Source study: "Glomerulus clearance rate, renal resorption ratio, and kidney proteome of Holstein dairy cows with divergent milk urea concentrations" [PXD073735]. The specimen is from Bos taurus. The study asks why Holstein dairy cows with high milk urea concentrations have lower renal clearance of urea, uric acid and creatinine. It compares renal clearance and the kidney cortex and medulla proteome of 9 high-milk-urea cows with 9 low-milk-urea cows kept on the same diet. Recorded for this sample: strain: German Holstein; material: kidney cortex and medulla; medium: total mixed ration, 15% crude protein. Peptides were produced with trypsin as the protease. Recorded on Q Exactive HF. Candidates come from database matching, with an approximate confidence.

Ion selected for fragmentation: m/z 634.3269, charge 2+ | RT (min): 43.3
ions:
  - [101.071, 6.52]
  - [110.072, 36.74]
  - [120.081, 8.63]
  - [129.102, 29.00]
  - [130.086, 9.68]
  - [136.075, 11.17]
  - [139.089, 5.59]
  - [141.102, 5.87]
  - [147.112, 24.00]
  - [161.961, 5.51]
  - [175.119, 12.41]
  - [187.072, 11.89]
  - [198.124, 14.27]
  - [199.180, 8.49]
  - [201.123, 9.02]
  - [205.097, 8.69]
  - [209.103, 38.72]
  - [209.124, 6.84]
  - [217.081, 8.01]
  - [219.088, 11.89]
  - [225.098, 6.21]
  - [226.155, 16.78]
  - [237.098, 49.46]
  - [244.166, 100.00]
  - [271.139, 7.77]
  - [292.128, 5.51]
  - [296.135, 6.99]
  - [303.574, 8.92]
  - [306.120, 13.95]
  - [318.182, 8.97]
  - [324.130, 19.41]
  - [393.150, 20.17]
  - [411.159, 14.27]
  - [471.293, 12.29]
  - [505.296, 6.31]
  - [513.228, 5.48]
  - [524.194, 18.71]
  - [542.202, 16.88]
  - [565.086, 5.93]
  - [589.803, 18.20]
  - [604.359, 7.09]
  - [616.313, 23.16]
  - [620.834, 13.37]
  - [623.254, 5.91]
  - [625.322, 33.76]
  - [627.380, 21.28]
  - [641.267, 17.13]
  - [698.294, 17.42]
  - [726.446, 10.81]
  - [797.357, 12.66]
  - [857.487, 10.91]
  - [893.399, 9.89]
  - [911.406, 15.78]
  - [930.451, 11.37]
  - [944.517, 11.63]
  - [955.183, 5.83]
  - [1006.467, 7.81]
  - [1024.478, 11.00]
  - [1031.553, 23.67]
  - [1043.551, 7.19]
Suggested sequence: [Formyl]-AHSSMVGVNLPK
Confidence: strong
Modifications: formylation on the N-terminus | Matched intensity: 73% | Bond coverage: 10 of 11 | Taxon: Bos taurus | Neutral mass: 1266.639 Da
Interpreted peaks:
mz,ion
110.072,immonium H
129.102,y1-H2O
130.086,y1-NH3
147.112,y1
209.103,a2
219.088,b2-H2O
225.098,internal HS
226.155,y2-H2O
237.098,b2
244.166,y2
271.139,internal GVN
296.135,a3
306.120,b3-H2O
324.130,b3
393.150,b4-H2O
411.159,b4
471.293,y4
524.194,b5-H2O
542.202,b5
623.254,b6-H2O
625.322,p-H2O++
627.380,y6
641.267,b6
698.294,b7
726.446,y7
797.357,b8
857.487,y8
893.399,b9-H2O
911.406,b9
944.517,y9
1006.467,b10-H2O
1024.478,b10
1031.553,y10